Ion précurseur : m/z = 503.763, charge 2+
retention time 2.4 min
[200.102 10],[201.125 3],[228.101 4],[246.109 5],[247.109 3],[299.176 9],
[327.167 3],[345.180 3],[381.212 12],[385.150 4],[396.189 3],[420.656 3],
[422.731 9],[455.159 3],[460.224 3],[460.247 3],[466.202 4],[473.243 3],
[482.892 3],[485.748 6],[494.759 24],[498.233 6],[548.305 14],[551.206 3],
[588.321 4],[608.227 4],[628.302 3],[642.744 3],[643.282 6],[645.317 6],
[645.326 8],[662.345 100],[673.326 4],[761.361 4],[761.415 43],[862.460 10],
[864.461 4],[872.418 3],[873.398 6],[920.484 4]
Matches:
* SGTVNNSSIK	firm, 99%
Chemical formula: C40H71N13O17
Calculated monoisotopic mass: 1005.5091 Da
Share of listed intensity explained: 67%
Bond coverage: 5 of 9
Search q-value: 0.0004
Organism: Acetivibrio thermocellus
Measured neutral mass: 1005.511 Da
Termini: one end was not made by the enzyme
Fragment ions:
201.125 int. TV
228.101 b3-H2O+
246.109 b3+
327.167 b4-H2O+
345.180 b4+
381.212 y7++
422.731 y8-H2O++
460.247 y9++
494.759 p-H2O++
548.305 y5+
645.317 y6-NH3+
662.345 y6+
761.415 y7+
862.460 y8+

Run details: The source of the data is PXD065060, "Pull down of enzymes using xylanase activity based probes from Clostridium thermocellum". The biological source of the sample is Acetivibrio thermocellus DSM 2360. Sample details: strain: DSM 2360; material: secretome; medium: MTC medium with cellobiose. Digestion of the proteins employed trypsin. The data come from timsTOF HT.